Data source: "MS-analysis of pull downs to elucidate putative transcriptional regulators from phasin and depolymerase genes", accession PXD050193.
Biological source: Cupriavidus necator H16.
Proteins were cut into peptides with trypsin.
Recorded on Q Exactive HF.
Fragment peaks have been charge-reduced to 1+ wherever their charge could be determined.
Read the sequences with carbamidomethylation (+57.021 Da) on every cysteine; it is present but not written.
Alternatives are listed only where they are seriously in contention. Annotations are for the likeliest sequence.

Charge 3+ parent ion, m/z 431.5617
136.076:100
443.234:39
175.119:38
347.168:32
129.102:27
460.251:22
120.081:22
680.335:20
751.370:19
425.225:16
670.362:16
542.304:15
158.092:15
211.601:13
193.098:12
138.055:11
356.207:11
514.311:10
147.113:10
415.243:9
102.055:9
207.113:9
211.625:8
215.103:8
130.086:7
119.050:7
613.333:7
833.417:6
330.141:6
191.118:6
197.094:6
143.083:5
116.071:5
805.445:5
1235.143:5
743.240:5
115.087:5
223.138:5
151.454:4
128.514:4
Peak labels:
imm. Y 136.076
y1-17 158.092
y1 175.119
y3-17 330.141
y3 347.168
b3 356.207
a4 415.243
b4-18 425.225
b4 443.234
y4 460.251
a5 514.311
b5 542.304
b6 613.333
b7 670.362
y6 680.335
y7 751.370
b8 833.417
Interpretation: RAQSVAGYLGDR 99%
Modified residues: none; Precursor mass error: -0.0 ppm; Backbone bonds with an ion: 8 of 11; Protein: OmpA family protein (H16_A2944, Q0K7K1); Organism: Cupriavidus necator; Order not shown by the fragments: R1-Q3, G10-D11